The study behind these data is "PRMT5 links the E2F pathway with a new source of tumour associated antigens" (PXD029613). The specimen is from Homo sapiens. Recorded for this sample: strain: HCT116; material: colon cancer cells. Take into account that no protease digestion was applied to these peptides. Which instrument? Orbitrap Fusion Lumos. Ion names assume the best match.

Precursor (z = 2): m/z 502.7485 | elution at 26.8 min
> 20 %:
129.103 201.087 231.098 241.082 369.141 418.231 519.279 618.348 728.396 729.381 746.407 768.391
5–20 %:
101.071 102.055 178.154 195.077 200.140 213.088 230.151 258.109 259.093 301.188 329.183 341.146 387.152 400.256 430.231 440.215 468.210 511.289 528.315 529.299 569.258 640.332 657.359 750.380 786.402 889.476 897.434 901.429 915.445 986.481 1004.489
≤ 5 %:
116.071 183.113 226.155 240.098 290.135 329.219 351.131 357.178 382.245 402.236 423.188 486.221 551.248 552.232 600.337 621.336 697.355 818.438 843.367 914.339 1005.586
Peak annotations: 290.135 is y3 | 418.231 is y4 | 519.279 is y5 | 618.348 is y6 | 746.407 is y7 | 259.093 is b2 | 387.152 is b3 | 486.221 is b4 | 786.402 is b7 | 915.445 is b8 | 201.087 is y2-18 | 600.337 is y6-18 | 728.396 is y7-18 | 729.381 is y7-17 | 241.082 is b2-18 | 369.141 is b3-18 | 468.210 is b4-18 | 569.258 is b5-18 | 697.355 is b6-18 | 768.391 is b7-18 | 897.434 is b8-18 | 102.055 is a1 | 231.098 is a2 | 1004.489 is parent | 200.140 is int(KA) | 230.151 is int(TK) | 240.098 is int(EQ-18) | 258.109 is int(EQ) | 301.188 is int(TKA) | 329.183 is int(QVT) | 329.219 is int(VTK) | 357.178 is int(EQV) | 400.256 is int(VTKA) | 430.231 is int(TKAE) | 101.071 is Q immonium
Peptide: EEQVTKAEA (confident)
Modifications: none
Molecular formula: C41H69N11O18
Calculated mass: 1003.4822 Da
Backbone bonds with an ion: 7 of 8
Protein: Biogenesis of lysosome-related organelles complex 1 subunit 4 (BLOC1S4, Q9NUP1)
Protein positions: 153-161